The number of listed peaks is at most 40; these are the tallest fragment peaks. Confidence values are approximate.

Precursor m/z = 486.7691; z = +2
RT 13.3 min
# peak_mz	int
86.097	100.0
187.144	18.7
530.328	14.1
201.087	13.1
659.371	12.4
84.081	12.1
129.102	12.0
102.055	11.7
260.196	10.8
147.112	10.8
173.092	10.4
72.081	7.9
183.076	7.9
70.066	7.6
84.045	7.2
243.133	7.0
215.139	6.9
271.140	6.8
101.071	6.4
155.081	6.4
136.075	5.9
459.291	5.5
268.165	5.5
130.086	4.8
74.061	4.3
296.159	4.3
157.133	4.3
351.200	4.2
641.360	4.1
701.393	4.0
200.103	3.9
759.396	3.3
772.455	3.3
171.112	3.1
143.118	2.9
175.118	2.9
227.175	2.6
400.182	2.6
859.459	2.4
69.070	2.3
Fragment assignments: 147.112 y1 +K, 260.196 y2 +L, 459.291 y4 +AQ, 530.328 y5 +A, 659.371 y6 +E, 772.455 y7 +I, 201.087 b2 +EA, 129.102 y1-H2O, 130.086 y1-NH3, 641.360 y6-H2O, 183.076 b2-H2O, 296.159 b3-H2O, 102.055 a1, 173.092 a2, 200.103 AQ internal, 215.139 IE-CO internal, 243.133 IE internal, 271.140 AAQ internal, 400.182 EAAQ internal, 84.045 imm E-H2O, 84.081 imm K-NH3, 86.097 imm L/I, 101.071 imm Q
Ranking:
#1 EAIEAAQLK - 99%
Precursor error: -5.3 ppm
Matched intensity: 76%
Backbone bonds with an ion: 6 of 8
Protein match: 3-oxoacyl-[acyl-carrier-protein] synthase 2 (fabF, B5Y774)
Species: Coprothermobacter proteolyticus
Observed mass: 971.524 Da
Order taken from the database: E1-A2, A6-Q7

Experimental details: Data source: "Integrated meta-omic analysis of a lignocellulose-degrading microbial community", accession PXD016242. A cellulose-degrading, methane-producing microbial consortium (SEM1b) enriched from a biogas reactor was grown on spruce cellulose and sampled over its life cycle at eight time points in triplicate flasks. Metaproteomics, with metatranscriptomics and metabolomics, was used to estimate absolute protein and RNA levels and protein-to-RNA ratios per population over time. The sample: organism: SEM1b microbial consortium (Ruminiclostridium thermocellum, Coprothermobacter proteolyticus, Methanothermobacter thermautotrophicus and others); material: cells from culture; medium: spruce cellulose medium; time: 18 h. Proteolytic enzyme: trypsin. Fragmentation was carried out by HCD, with Q Exactive as the instrument.